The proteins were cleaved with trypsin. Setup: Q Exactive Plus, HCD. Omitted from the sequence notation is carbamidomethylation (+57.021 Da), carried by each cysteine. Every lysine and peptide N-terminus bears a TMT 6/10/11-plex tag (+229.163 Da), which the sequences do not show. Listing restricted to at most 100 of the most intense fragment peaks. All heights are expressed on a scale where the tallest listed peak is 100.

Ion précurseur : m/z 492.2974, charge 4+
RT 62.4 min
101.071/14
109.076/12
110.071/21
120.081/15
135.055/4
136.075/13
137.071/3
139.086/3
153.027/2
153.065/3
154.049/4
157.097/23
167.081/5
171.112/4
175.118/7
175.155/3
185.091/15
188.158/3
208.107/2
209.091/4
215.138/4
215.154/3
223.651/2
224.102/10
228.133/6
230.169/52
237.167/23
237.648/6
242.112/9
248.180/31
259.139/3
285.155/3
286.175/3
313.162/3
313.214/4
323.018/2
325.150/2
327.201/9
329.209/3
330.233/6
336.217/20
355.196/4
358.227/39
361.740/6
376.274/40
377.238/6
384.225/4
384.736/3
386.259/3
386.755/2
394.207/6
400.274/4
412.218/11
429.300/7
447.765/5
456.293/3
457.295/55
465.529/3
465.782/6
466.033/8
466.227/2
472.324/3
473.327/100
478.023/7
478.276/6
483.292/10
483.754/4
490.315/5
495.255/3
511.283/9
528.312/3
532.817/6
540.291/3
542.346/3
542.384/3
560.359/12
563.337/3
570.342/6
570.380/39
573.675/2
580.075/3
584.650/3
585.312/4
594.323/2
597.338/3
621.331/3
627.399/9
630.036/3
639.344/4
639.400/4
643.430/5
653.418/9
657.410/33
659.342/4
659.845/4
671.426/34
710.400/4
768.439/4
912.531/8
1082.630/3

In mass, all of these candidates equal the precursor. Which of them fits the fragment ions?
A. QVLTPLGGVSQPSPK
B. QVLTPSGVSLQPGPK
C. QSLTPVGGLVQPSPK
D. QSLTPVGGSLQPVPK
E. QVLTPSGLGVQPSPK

Answer: E

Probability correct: 0.99
Marked peaks: [(101.071, "immonium Q"), (157.097, "int. GV"), (167.081, "int. PS-H2O"), (171.112, "int. GL"), (185.091, "int. PS"), (215.138, "int. LT"), (224.102, "int. PSG-H2O"), (228.133, "int. VQ"), (230.169, "intact tag"), (237.167, "y2^2+"), (242.112, "int. PSG"), (285.155, "int. GVQ"), (327.201, "int. GLGV"), (329.209, "y4^2+"), (330.233, "a1"), (355.196, "int. PSGL"), (358.227, "b1"), (376.274, "y1"), (412.218, "int. VQPS"), (429.300, "a2"), (457.295, "b2"), (473.327, "y2"), (511.283, "int. PSGLGV"), (542.346, "y3-H2O"), (542.384, "a3"), (560.359, "y3"), (570.380, "b3"), (639.400, "y4-H2O"), (643.430, "a4"), (653.418, "b4-H2O"), (657.410, "y4"), (671.426, "b4"), (768.439, "y5-NH3"), (912.531, "b7"), (1082.630, "b9")]